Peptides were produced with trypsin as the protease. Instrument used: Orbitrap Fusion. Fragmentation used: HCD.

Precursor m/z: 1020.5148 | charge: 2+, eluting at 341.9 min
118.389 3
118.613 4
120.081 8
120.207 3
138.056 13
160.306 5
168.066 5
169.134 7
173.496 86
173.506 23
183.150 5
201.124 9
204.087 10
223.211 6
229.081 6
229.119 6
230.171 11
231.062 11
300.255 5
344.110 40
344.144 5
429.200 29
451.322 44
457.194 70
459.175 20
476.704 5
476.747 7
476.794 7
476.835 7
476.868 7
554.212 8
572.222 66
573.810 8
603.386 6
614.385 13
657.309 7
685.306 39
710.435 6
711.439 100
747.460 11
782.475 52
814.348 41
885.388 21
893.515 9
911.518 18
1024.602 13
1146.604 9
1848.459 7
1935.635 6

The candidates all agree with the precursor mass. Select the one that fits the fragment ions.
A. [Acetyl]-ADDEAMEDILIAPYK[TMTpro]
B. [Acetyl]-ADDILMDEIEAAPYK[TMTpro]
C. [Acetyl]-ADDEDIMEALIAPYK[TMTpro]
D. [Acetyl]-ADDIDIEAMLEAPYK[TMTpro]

Select D ([Acetyl]-ADDIDIEAMLEAPYK[TMTpro]).

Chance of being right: 0.99
Annotation: internal DI-28 201.12, b2 229.08, internal DI 229.12, internal DD 231.06, b3 344.11, internal DDI 344.14, a4 429.20, y1 451.32, b4 457.19, internal DDID 459.18, b5-18 554.21, b5 572.22, y2 614.39, a6 657.31, b6 685.31, y3 711.44, y4 782.48, b7 814.35, b8 885.39, y5-18 893.52, y5 911.52, y6 1024.60